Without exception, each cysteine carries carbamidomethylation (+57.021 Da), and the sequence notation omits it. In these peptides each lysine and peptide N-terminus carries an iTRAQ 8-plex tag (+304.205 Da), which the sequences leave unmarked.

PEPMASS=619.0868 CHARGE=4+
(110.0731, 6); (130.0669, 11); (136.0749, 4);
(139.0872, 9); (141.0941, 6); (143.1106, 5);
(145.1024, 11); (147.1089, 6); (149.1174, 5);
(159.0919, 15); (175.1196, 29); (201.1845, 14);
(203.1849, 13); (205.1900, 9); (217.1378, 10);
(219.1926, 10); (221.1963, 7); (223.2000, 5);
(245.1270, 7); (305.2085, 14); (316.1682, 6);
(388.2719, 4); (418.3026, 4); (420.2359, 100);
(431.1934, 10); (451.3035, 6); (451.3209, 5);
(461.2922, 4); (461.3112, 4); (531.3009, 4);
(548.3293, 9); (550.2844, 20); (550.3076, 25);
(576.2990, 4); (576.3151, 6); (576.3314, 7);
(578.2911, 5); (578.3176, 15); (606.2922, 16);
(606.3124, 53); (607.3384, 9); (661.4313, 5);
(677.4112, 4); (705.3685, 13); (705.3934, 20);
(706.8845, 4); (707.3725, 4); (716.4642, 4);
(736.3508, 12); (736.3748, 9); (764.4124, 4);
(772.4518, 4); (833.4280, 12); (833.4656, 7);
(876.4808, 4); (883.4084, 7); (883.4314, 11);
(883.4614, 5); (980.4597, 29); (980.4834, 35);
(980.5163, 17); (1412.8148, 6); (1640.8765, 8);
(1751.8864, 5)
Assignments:
mz,ion
175.1196,y1 +R
550.3076,y4 +FID
736.3508,y6 +AD
883.4314,y7 +F
980.4834,y8 +P
706.8845,y9²⁺ +K
764.4124,y10²⁺ +D
1640.8765,y11 +L
420.2359,b1 +D
606.3124,b2 +W
705.3934,b3 +V
876.4808,y12-NH3²⁺
578.3176,a2
245.1270,int PF
316.1682,int PFA
431.1934,int PFAD
159.0919,immonium W
Peptide: DWVQLDKPFADFIDR, probability 99%
Mods: only the fixed ones
Mass error: -3.3 ppm
Observed mass: 2472.318 Da
Residues the ladder does not order: A10-D11, F12-D14

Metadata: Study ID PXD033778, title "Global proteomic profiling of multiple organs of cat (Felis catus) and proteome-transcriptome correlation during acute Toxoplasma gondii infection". The analysed material came from Felis catus. The protease here was trypsin. Measurements were performed with TripleTOF 5600 as the instrument.